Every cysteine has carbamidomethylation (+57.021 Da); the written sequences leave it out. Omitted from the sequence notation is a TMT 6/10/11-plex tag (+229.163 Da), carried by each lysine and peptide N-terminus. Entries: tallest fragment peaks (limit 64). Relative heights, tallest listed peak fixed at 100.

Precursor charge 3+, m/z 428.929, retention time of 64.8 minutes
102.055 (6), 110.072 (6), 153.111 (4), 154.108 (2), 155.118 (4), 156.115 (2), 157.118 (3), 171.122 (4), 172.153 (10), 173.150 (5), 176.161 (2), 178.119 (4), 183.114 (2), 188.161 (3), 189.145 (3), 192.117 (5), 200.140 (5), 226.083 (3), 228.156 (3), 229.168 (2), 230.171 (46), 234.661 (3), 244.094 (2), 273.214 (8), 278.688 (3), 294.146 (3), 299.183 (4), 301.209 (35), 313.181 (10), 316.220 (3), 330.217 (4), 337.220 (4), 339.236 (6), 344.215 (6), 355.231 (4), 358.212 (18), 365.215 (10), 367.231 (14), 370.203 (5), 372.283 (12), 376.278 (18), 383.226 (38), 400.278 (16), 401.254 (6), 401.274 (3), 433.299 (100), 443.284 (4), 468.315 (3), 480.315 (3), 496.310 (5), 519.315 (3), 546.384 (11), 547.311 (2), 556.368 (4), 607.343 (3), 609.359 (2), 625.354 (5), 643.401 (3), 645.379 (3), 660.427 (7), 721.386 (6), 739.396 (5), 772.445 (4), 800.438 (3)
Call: H[Oxidation]IENIGK - 0.90
Formula: C51[13C]8H99N13[15N]2O16
Intensity explained: 55%
Bonds covered: 6 of 6
Observed mass: 1283.765 Da
Order not shown by the fragments: none
Peak annotations:
imm E	102.055
imm H	110.072
b1^2	192.117
internal-EN-H2O	226.083
tag ion	230.171
internal-EN	244.094
b3^2	313.181
a1	355.231
b4^2	370.203
y1	376.278
b1	383.226
y2	433.299
a2	468.315
b2	496.310
y3	546.384
b3-H2O	607.343
b3	625.354
y4-NH3	643.401
y4	660.427
b4-H2O	721.386
b4	739.396
y5-NH3	772.445

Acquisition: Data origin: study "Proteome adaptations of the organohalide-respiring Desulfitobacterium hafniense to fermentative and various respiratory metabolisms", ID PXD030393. Species of origin: Desulfitobacterium hafniense DCB-2. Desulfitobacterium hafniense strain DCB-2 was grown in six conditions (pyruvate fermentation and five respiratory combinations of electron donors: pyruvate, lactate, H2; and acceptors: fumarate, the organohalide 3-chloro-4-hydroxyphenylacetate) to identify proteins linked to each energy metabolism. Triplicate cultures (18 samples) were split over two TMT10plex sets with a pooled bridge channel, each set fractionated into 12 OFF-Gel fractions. Conditions of this sample: strain: DCB-2; material: cells; extract: OFF-Gel peptide fraction; fraction: 06. Protease used: trypsin. Fragmentation by HCD; spectra measured on Orbitrap Fusion Lumos.